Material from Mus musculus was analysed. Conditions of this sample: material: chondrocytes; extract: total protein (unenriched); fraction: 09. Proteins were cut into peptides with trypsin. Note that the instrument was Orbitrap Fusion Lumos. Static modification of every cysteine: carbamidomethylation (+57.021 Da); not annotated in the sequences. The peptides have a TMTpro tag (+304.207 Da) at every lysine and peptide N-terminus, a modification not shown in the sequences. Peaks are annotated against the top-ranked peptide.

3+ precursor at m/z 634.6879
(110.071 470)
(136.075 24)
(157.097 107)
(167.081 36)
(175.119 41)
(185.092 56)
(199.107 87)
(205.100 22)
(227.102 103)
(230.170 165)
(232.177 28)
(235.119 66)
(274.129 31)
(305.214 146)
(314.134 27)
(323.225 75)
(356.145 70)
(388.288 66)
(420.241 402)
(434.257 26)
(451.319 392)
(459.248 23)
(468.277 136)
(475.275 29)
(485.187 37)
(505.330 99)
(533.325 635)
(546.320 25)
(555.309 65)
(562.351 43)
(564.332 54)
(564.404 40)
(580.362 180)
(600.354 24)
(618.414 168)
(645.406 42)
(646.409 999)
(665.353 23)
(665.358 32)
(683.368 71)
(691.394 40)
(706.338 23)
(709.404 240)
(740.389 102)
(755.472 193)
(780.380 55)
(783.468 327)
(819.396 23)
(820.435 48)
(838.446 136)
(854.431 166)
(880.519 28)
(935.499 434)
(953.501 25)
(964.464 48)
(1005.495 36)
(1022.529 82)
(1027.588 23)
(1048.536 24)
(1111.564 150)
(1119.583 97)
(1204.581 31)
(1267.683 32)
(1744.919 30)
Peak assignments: 451.319 (y(1)+ +K); 580.362 (y(2)+ +E); 709.404 (y(3)+ +E); 838.446 (y(4)+ +E); 935.499 (y(5)+ +P); 1022.529 (y(6)+ +S); 1119.583 (y(7)+ +P); 420.241 (b(1)+ +D); 533.325 (b(2)+ +L); 646.409 (b(3)+ +L); 783.468 (b(4)+ +H); 880.519 (b(5)+ +P); 562.351 (y(2)-H2O+); 691.394 (y(3)-H2O+); 820.435 (y(4)-H2O+); 459.248 (y(5)-H2O++); 475.275 (b(6)-H2O++); 505.330 (a(2)+); 618.414 (a(3)+); 755.472 (a(4)+); 157.097 (int(PS-CO)); 167.081 (int(PS-H2O)); 185.092 (int(PS)); 199.107 (int(PE-CO)); 227.102 (int(PE)); 235.119 (int(HP)); 314.134 (int(SPE)); 356.145 (int(PEE)); 485.187 (int(PEEE)); 110.071 (imm(H)); 305.214 (intact tag)
Suggested sequence: DLLHPSPEEEK 99%
Chemical formula: C72[13C]14H138N16[15N]4O27; Calculated mass: 1901.0391 Da; Precursor error: +1.4 ppm; Intensity explained: 77%; Taxon: Mus musculus; Neutral mass: 1901.042 Da; Stretches of unproven order: none